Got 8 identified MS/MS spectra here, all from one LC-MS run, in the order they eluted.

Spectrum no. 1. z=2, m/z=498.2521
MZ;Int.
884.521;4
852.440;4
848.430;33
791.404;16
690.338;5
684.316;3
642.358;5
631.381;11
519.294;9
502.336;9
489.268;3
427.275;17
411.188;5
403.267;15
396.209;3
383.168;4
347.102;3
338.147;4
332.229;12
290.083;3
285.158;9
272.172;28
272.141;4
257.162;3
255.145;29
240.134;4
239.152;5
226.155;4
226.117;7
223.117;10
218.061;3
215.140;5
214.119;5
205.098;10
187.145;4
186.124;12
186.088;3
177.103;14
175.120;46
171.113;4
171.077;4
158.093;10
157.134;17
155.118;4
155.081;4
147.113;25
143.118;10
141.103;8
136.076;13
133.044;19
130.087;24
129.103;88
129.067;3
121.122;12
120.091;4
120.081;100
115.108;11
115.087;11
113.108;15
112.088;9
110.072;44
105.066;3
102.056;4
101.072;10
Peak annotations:
| m/z | ion |
|---|---|
| 120.08 | immonium F |
| 129.10 | y1-H2O |
| 130.09 | y1-NH3 |
| 133.04 | immonium C(cam) |
| 147.11 | y1 |
| 177.10 | a2 |
| 205.10 | b2 |
| 257.16 | internal AGK |
| 332.23 | y3 |
| 347.10 | internal GC[Carbamidomethyl]Q[Deamidated] |
| 396.21 | y7(2+) |
| 403.27 | y4 |
| 502.34 | y5 |
| 631.38 | y6 |
| 791.40 | y7 |
| 848.43 | y8 |
Top hit: FGC[Carbamidomethyl]Q[Deamidated]VAGKK, almost certain
Elemental formula: C43H70N12O13S | Precursor error: -1.0 ppm | Backbone bonds with an ion: 7 of 8

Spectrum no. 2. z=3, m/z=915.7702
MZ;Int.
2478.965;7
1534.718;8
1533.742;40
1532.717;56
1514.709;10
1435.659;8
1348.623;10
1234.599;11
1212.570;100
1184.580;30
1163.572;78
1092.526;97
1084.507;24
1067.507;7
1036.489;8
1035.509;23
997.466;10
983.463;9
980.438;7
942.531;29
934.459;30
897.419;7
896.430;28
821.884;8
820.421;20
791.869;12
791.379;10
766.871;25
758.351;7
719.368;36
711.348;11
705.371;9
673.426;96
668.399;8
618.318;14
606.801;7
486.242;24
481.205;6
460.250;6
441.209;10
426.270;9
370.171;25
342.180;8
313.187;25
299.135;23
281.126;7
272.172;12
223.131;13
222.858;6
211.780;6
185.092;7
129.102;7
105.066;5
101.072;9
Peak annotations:
| m/z | ion |
|---|---|
| 101.07 | immonium Q |
| 185.09 | internal PS |
| 272.17 | y2 |
| 281.13 | internal PSN-H2O |
| 299.14 | internal PSN |
| 370.17 | internal PSNA |
| 441.21 | internal PSNAA |
| 460.25 | y4 |
| 486.24 | b4 |
| 606.80 | b11(2+) |
| 618.32 | y6 |
| 711.35 | b6 |
| 719.37 | y7 |
| 758.35 | y16-NH3(2+) |
| 766.87 | y16(2+) |
| 791.38 | b15(2+) |
| 820.42 | y8 |
| 821.88 | y17-H2O(2+) |
| 896.43 | b8 |
| 897.42 | b18-NH3(2+) |
| 934.46 | y9 |
| 980.44 | y20-NH3(2+) |
| 983.46 | b9 |
| 1035.51 | y10 |
| 1067.51 | b10-NH3 |
| 1084.51 | b10 |
| 1092.53 | y11 |
| 1163.57 | y12 |
| 1184.58 | a11 |
| 1212.57 | b11 |
| 1234.60 | y13 |
| 1348.62 | y14 |
| 1435.66 | y15 |
| 1514.71 | y16-H2O |
| 1532.72 | y16 |
Top hit: SQNRPQGQSTQPSNAAGTNTTSASTPR picked at isotope +1, highly likely
Elemental formula: C107H178N40O45 | Backbone bonds with an ion: 18 of 26

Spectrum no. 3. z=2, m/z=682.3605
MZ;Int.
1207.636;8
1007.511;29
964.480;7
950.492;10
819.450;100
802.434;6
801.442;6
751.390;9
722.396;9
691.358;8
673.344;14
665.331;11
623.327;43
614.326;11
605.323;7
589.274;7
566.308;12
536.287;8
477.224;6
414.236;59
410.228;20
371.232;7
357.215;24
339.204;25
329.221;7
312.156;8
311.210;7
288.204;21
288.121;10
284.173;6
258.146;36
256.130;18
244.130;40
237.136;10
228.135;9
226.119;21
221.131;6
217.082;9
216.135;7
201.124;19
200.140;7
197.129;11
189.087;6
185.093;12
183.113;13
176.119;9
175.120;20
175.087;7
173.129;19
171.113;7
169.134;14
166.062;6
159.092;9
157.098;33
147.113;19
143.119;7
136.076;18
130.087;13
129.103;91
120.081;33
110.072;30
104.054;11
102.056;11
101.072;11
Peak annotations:
| m/z | ion |
|---|---|
| 104.05 | immonium M |
| 110.07 | immonium H |
| 129.10 | a1 |
| 130.09 | y1-NH3 |
| 143.12 | internal LG-CO |
| 147.11 | y1 |
| 157.10 | b1 |
| 169.13 | internal PV-CO |
| 171.11 | internal LG |
| 173.13 | internal SL-CO |
| 183.11 | internal SL-H2O |
| 197.13 | internal PV |
| 201.12 | internal SL |
| 216.14 | a2 |
| 226.12 | b2-H2O |
| 244.13 | b2 |
| 258.15 | internal SLG |
| 284.17 | y2 |
| 329.22 | a3 |
| 339.20 | b3-H2O |
| 357.22 | b3 |
| 410.23 | y8(2+) |
| 414.24 | b4 |
| 536.29 | internal PVGPNA |
| 566.31 | y5 |
| 623.33 | y6 |
| 722.40 | y7 |
| 819.45 | y8 |
| 950.49 | y9 |
| 1007.51 | y10 |
| 1207.64 | y12 |
Top hit: [Carbamyl]-ISLGMPVGPNAHK, almost certain
Elemental formula: C59H98N18O17S | Precursor error: -1.0 ppm | Backbone bonds with an ion: 10 of 12

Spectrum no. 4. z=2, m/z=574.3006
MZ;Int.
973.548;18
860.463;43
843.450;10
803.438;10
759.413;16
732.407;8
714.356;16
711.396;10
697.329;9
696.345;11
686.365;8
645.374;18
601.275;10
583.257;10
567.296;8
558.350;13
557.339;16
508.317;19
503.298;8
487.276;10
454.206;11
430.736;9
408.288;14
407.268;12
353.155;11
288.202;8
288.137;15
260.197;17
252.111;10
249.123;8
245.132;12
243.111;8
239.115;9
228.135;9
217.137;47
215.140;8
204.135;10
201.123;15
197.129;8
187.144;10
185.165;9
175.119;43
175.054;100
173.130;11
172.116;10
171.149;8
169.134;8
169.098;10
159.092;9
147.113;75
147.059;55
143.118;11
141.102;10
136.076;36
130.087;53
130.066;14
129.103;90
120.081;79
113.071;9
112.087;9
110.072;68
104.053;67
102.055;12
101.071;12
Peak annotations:
| m/z | ion |
|---|---|
| 104.05 | immonium M |
| 110.07 | immonium H |
| 120.08 | immonium F |
| 129.10 | y1-H2O |
| 130.09 | y1-NH3 |
| 147.06 | a1 |
| 147.11 | y1 |
| 175.05 | b1 |
| 187.14 | internal LT-CO |
| 197.13 | internal LT-H2O |
| 215.14 | internal LT |
| 239.12 | internal HT |
| 249.12 | internal TF |
| 252.11 | internal NH |
| 260.20 | y2 |
| 288.14 | b2 |
| 353.16 | internal TNH |
| 407.27 | y3 |
| 430.74 | y7(2+) |
| 454.21 | internal TNHT |
| 487.28 | y8(2+) |
| 508.32 | y4 |
| 645.37 | y5 |
| 759.41 | y6 |
| 860.46 | y7 |
| 973.55 | y8 |
Top hit: [Carbamyl]-MLTNHTFIK, almost certain
Elemental formula: C51H82N14O14S | Precursor error: +0.9 ppm | Backbone bonds with an ion: 8 of 8

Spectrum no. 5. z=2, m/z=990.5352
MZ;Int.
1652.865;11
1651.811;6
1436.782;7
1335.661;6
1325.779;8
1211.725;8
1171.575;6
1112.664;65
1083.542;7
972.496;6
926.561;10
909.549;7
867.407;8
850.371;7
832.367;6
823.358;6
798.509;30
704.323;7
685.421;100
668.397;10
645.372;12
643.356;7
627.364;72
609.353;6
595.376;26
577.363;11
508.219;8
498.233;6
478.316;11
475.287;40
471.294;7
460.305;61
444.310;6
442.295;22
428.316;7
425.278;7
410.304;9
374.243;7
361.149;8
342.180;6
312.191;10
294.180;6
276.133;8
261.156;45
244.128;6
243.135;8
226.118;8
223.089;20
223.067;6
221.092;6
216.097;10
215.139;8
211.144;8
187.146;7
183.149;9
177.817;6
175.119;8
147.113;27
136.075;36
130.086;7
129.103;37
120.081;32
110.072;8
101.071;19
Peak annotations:
| m/z | ion |
|---|---|
| 101.07 | immonium Q |
| 120.08 | immonium F |
| 129.10 | y1-H2O |
| 130.09 | y1-NH3 |
| 136.08 | immonium Y |
| 147.11 | y1 |
| 183.15 | internal LP-CO |
| 187.15 | internal IT-CO |
| 211.14 | internal LP |
| 215.14 | internal IT |
| 216.10 | internal GGT |
| 221.09 | b2 |
| 244.13 | y2-NH3 |
| 261.16 | y2 |
| 276.13 | internal FQ |
| 294.18 | internal PIT-H2O |
| 312.19 | internal PIT |
| 342.18 | internal QNV |
| 361.15 | b4-H2O |
| 374.24 | y3 |
| 425.28 | internal LPIT |
| 475.29 | y4 |
| 508.22 | b5-H2O |
| 668.40 | y6-NH3 |
| 685.42 | y6 |
| 798.51 | y7 |
| 850.37 | b8-NH3 |
| 867.41 | b8 |
| 909.55 | y8-NH3 |
| 926.56 | y8 |
| 1112.66 | y10 |
| 1211.73 | y11 |
| 1325.78 | y12 |
Top hit: YGGTFQNVSVQLPITLNK picked at isotope +1, highly likely
Elemental formula: C90H143N23O27 | Backbone bonds with an ion: 11 of 17

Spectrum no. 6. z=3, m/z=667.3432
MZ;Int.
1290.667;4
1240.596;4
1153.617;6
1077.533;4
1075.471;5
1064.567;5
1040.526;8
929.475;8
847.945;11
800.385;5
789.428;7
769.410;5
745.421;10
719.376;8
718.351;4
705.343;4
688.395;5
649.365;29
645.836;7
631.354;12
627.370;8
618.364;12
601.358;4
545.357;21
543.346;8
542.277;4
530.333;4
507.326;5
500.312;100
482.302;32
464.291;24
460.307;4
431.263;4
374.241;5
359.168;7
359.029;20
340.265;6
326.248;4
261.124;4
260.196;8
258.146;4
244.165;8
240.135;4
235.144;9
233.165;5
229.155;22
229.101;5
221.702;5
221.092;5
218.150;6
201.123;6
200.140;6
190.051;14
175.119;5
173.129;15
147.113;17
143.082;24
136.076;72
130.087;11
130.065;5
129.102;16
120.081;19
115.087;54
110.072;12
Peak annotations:
| m/z | ion |
|---|---|
| 110.07 | immonium H |
| 115.09 | a1 |
| 120.08 | immonium F |
| 129.10 | y1-H2O |
| 130.09 | y1-NH3 |
| 136.08 | immonium Y |
| 143.08 | b1 |
| 147.11 | y1 |
| 240.14 | internal GTV-H2O |
| 258.15 | internal GTV |
| 260.20 | y2 |
| 374.24 | y3 |
| 618.36 | y5 |
| 645.84 | y11(2+) |
| 719.38 | y12(2+) |
| 789.43 | y7 |
| 847.95 | y15(2+) |
| 929.48 | y16(2+) |
| 1040.53 | y9 |
| 1153.62 | y10 |
| 1290.67 | y11 |
Top hit: [Carbamyl]-VYGTVFHINHGNPFNLK, almost certain
Elemental formula: C93H134N26O24 | Precursor error: +0.7 ppm | Backbone bonds with an ion: 11 of 16

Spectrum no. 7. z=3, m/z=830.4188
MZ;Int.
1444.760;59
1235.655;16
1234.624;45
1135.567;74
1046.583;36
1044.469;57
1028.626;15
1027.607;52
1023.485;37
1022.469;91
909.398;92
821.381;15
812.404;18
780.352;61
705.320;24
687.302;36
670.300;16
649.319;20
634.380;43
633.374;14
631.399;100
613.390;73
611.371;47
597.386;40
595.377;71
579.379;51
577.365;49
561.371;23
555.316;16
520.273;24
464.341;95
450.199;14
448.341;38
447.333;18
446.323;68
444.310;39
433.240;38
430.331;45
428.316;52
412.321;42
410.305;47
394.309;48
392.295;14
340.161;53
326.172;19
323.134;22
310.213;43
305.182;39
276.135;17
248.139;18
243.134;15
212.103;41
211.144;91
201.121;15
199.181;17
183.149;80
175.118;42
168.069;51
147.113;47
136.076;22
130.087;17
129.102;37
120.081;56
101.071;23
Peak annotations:
| m/z | ion |
|---|---|
| 101.07 | a1 |
| 120.08 | immonium F |
| 129.10 | y1-H2O |
| 130.09 | y1-NH3 |
| 147.11 | y1 |
| 201.12 | y2-NH3 |
| 248.14 | a2 |
| 276.14 | b2 |
| 305.18 | y3 |
| 310.21 | internal PLV |
| 340.16 | internal PNQ |
| 433.24 | y5 |
| 520.27 | y6 |
| 649.32 | y7 |
| 687.30 | b6-H2O |
| 705.32 | b6 |
| 780.35 | y8 |
| 909.40 | y9 |
| 1044.47 | b9 |
| 1135.57 | y11 |
| 1234.62 | y12 |
| 1444.76 | y14 |
Top hit: QFIDSNPNQPLVILEMESGASAK picked at isotope +1, highly likely
Elemental formula: C108H174N28O37S | Backbone bonds with an ion: 12 of 22

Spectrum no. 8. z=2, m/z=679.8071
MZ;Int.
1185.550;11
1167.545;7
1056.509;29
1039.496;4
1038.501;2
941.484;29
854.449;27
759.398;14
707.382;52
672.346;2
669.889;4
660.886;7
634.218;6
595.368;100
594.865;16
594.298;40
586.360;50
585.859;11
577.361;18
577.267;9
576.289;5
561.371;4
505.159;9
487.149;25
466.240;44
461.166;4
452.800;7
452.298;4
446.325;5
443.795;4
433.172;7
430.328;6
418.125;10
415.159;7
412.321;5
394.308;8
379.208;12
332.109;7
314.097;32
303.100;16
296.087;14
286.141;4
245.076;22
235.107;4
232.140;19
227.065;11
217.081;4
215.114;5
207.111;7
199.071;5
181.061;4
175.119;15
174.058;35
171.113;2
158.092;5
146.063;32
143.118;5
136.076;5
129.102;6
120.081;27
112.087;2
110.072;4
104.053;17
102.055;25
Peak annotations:
| m/z | ion |
|---|---|
| 102.06 | immonium E |
| 104.05 | immonium M |
| 112.09 | immonium R-NH3 |
| 120.08 | immonium F |
| 146.06 | a1 |
| 158.09 | y1-NH3 |
| 174.06 | b1 |
| 175.12 | y1 |
| 207.11 | internal SF-CO |
| 215.11 | y2-NH3 |
| 217.08 | internal ED-CO |
| 227.07 | internal ED-H2O |
| 232.14 | y2 |
| 235.11 | internal SF |
| 245.08 | internal ED |
| 303.10 | b2 |
| 314.10 | internal EDS-H2O |
| 332.11 | internal EDS |
| 379.21 | y3 |
| 418.13 | b3 |
| 466.24 | y4 |
| 487.15 | b4-H2O |
| 505.16 | b4 |
| 576.29 | y5-H2O |
| 577.27 | y5-NH3 |
| 594.30 | y5 |
| 634.22 | b5-H2O |
| 707.38 | y6 |
| 854.45 | y7 |
| 941.48 | y8 |
| 1038.50 | y9-H2O |
| 1056.51 | y9 |
| 1167.55 | y10-H2O |
| 1185.55 | y10 |
Top hit: [Acetyl]-MEDSFLQSFGR, almost certain
Elemental formula: C59H87N15O20S | Precursor error: +1.8 ppm | Backbone bonds with an ion: 10 of 10

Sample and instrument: organism=Homo sapiens. The study tests whether extracting human tissue proteins with Triton X-100/TBS buffer, enriching low-abundance proteins with ProteoMiner and fractionating peptides helps find 'missing proteins' not yet confirmed by mass spectrometry. Bladder, colon, kidney and liver tissues were each analysed as many peptide fractions. Candidates were then checked by PRM. The sample: material: liver tissue; method: LC-MS/MS, Q Exactive HF. Protein cleavage by trypsin. Tandem mass spectra were obtained by HCD.